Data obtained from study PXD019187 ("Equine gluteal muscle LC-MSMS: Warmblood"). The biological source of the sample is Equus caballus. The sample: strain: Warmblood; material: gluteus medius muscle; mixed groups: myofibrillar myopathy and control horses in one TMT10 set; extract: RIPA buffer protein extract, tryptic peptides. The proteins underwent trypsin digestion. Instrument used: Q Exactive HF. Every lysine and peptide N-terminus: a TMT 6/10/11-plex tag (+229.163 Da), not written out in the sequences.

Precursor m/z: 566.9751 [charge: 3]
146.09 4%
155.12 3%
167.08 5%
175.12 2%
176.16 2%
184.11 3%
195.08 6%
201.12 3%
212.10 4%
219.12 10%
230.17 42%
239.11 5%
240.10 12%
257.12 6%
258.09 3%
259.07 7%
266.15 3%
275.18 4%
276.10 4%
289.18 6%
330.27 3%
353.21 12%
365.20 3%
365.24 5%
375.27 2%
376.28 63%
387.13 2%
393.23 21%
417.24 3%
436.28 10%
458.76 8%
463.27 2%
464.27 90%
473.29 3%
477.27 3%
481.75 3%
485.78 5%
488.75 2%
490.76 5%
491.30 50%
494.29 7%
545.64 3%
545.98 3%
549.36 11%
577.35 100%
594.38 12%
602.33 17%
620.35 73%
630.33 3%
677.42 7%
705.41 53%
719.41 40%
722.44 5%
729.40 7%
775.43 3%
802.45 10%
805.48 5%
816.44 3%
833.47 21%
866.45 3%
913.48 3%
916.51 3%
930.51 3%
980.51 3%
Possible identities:
#1 YAIQQM(+15.99)VEDK - very high
Bonds covered: 9 of 9
Source protein: Myomesin 2 (MYOM2, F7AS17)
Position in protein: 129-138
Protein's organism: Equus caballus
Measured neutral mass: 1697.903 Da
Fragment assignments:
146.09 4% none
155.12 3% none
167.08 5% none
175.12 2% none
176.16 2% none
184.11 3% none
195.08 6% none
201.12 3% none
212.10 4% none
219.12 10% none
230.17 42% tag ion
239.11 5% none
240.10 12% none
257.12 6% internal-QQ
258.09 3% none
259.07 7% none
266.15 3% none
275.18 4% none
276.10 4% internal-QM(+15.99)
289.18 6% none
330.27 3% none
353.21 12% none
365.20 3% none
365.24 5% a1
375.27 2% none
376.28 63% y1
387.13 2% none
393.23 21% b1
417.24 3% none
436.28 10% a2
458.76 8% none
463.27 2% none
464.27 90% b2
473.29 3% y2-H2O
477.27 3% none
481.75 3% none
485.78 5% none
488.75 2% y6-H2O^2
490.76 5% none
491.30 50% y2
494.29 7% none
545.64 3% precursor-CH4SO^3
545.98 3% precursor-CH4SO^3+i
549.36 11% a3
577.35 100% b3
594.38 12% none
602.33 17% y3-H2O
620.35 73% y3
630.33 3% none
677.42 7% a4
705.41 53% b4
719.41 40% y4
722.44 5% none
729.40 7% none
775.43 3% none
802.45 10% y5-CH4SO
805.48 5% a5
816.44 3% b5-NH3
833.47 21% b5
866.45 3% y5
913.48 3% none
916.51 3% b6-CH4SO
930.51 3% y6-CH4SO
980.51 3% b6